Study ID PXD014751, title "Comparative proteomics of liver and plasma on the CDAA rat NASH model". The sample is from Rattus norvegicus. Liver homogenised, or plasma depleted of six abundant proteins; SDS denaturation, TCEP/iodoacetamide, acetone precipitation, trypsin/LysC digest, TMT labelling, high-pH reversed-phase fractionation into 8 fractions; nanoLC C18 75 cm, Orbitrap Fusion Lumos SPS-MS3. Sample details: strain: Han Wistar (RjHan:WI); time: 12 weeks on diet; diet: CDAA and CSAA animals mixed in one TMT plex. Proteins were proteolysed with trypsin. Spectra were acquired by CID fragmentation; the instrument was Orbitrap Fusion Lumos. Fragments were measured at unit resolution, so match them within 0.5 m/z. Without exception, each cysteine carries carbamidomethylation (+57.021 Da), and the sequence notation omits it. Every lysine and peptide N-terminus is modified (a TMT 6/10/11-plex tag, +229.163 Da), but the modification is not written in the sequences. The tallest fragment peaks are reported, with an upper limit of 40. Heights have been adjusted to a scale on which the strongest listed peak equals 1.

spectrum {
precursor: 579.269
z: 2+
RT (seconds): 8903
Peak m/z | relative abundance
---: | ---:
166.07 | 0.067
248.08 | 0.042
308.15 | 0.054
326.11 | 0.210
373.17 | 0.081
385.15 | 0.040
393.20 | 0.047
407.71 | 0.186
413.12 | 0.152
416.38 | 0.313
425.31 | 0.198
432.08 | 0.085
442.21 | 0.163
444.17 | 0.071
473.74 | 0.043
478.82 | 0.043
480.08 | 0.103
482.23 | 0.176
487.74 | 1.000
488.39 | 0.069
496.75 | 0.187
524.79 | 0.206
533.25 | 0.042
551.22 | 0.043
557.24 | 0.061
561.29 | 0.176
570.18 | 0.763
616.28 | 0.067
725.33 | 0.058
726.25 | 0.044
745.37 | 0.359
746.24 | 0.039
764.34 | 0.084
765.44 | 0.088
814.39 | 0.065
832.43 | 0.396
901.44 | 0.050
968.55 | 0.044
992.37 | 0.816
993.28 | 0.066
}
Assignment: LGTDESCF - 0.98
PTMs: only the fixed ones
Intensity explained: 45%
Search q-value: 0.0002
Protein: Annexin (Anxa7, F7F6D1)
Residues: 366-373
Organism: Rattus norvegicus
Measured neutral mass: 1156.523 Da
Specificity: one end was not made by the enzyme
Marked peaks: 166.07 is y1 | 326.11 is y2 | 413.12 is y3 | 616.28 is b4 | 745.37 is b5 | 832.43 is b6 | 992.37 is b7 | 308.15 is y2-H2O | 814.39 is b6-H2O | 570.18 is prec-H2O^2 | 746.24 is b5+i | 993.28 is b7+i